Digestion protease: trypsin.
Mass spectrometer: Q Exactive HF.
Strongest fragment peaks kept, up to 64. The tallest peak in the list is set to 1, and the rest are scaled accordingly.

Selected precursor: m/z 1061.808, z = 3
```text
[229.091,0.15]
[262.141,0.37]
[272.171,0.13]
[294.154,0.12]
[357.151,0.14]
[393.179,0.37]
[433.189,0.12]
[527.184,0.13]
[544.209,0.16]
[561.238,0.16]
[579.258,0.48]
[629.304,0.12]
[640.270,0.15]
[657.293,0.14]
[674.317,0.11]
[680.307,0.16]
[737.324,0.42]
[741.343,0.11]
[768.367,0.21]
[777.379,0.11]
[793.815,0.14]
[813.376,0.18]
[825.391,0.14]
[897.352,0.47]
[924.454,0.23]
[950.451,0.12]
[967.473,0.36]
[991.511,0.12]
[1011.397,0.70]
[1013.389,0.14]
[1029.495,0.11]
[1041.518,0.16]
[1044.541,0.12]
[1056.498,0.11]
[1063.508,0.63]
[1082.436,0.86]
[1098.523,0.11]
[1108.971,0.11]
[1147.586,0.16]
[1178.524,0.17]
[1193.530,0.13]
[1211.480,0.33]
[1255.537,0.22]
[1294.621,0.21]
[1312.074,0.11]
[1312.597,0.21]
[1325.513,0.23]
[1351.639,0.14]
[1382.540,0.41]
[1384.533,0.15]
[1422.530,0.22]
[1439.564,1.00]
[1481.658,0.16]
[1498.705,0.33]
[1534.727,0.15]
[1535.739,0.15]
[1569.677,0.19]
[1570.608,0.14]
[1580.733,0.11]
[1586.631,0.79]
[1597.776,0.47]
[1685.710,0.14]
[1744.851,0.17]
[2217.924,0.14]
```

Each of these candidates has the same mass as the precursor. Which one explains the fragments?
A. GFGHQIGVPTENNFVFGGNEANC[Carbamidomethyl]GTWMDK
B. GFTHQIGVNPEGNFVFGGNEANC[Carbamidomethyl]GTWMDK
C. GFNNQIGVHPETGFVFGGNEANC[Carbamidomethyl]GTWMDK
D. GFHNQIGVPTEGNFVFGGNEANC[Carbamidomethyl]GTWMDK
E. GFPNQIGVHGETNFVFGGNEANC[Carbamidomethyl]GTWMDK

C, peptide GFNNQIGVHPETGFVFGGNEANC[Carbamidomethyl]GTWMDK.

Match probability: 99%
Matched peaks: {"262.141": "y2", "393.179": "y3", "579.258": "y4", "680.307": "y5", "737.324": "y6", "897.352": "y7", "1011.397": "y8", "1082.436": "y9", "1211.480": "y10", "1325.513": "y11", "1382.540": "y12", "1439.564": "y13", "1586.631": "y14", "793.815": "y14^2+", "1685.710": "y15", "1108.971": "y20^2+", "1255.537": "y23^2+", "1312.074": "y24^2+", "433.189": "b4", "561.238": "b5", "674.317": "b6", "967.473": "b9", "1294.621": "b12", "1351.639": "b13", "1498.705": "b14", "1597.776": "b15", "1744.851": "b16", "1422.530": "y13-NH3", "544.209": "b5-NH3", "657.293": "b6-NH3", "813.376": "b8-NH3", "950.451": "b9-NH3", "1481.658": "b14-NH3", "741.343": "b14-NH3^2+", "1580.733": "b15-NH3", "229.091": "int NN", "294.154": "int GVH", "357.151": "int NNQ"}